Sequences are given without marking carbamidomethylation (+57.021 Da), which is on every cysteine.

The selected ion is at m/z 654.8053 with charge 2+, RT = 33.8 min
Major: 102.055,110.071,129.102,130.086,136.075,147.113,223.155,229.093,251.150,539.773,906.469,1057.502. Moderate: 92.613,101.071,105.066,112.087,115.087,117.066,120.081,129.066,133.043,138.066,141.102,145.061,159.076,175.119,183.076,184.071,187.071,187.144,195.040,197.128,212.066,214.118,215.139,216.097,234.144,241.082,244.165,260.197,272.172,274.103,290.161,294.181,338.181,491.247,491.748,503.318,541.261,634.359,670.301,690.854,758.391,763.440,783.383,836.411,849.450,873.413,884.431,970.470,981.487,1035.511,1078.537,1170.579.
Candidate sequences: {"SGEEGSQMTAAIK": "90%"}
Mods: none
Molecular formula: C52H89N15O22S
Theoretical neutral mass: 1307.6027 Da
Precursor error: -5.1 ppm
Explained intensity: 29%
Cleavages seen: 8 of 12
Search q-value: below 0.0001
Order not shown by the fragments: S1-G2, S6-Q7, T9-A11
Explained peaks: 129.10 = y1-H2O | 147.11 = y1 | 102.06 = imm E | 906.47 = y9 | 130.09 = y1-NH3 | 101.07 = imm Q | 145.06 = b2 | 274.10 = b3 | 117.07 = a2 | 503.32 = y5 | 634.36 = y6 | 260.20 = y2 | 1035.51 = y10 | 849.45 = y8

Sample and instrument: organism=Sparus aurata. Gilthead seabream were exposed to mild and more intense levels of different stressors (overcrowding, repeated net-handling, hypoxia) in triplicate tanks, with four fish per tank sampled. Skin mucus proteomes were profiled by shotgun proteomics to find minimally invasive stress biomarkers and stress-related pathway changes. Conditions of this sample: material: skin mucus; treatment: hypoxia. The protease here was trypsin. Which instrument? Q Exactive.